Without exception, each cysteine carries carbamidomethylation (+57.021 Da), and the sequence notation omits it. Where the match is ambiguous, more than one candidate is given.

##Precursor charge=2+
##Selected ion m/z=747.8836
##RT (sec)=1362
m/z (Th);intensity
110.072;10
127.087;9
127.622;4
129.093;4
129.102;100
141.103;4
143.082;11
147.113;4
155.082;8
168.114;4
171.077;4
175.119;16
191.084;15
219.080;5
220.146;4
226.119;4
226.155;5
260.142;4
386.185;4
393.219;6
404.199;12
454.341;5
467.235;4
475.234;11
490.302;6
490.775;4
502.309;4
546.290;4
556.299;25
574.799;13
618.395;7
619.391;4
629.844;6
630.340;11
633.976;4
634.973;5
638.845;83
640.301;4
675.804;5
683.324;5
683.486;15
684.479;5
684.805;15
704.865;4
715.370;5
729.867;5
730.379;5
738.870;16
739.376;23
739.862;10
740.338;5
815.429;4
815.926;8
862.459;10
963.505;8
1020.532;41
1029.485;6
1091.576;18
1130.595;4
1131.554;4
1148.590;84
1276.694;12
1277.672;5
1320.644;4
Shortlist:
1. SMKGAGTDEKTLTR - confident
Elemental formula: C60H107N19O23S; Theoretical neutral mass: 1493.7508 Da; Precursor error: +1.2 ppm; Explained intensity: 55%; Bond coverage: 9 of 13; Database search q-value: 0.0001; Protein: Annexin A6 (ANXA6, P08133); Position in protein: 611-624
Matched peaks: y1 175.12 | y4 490.30 | y5 618.40 | y7 862.46 | y8 963.51 | y9 1020.53 | y10 1091.58 | y10²⁺ 546.29 | y11 1148.59 | y11²⁺ 574.80 | y12 1276.69 | y12²⁺ 638.85 | b2 219.08 | b4 404.20 | b5 475.23 | b13 1320.64 | y11-H2O 1130.60 | y11-NH3 1131.55 | y12-H2O²⁺ 629.84 | y12-NH3²⁺ 630.34 | b4-H2O 386.19 | a2 191.08 | precursor-H2O²⁺ 738.87 | precursor-NH3²⁺ 739.38 | MK internal 260.14

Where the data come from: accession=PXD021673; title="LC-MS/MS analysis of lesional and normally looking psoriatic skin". Organism: Homo sapiens. Experimental condition: material: healthy skin; clinical group: healthy volunteer. Digestion enzyme: trypsin. These are HCD spectra acquired on Q Exactive.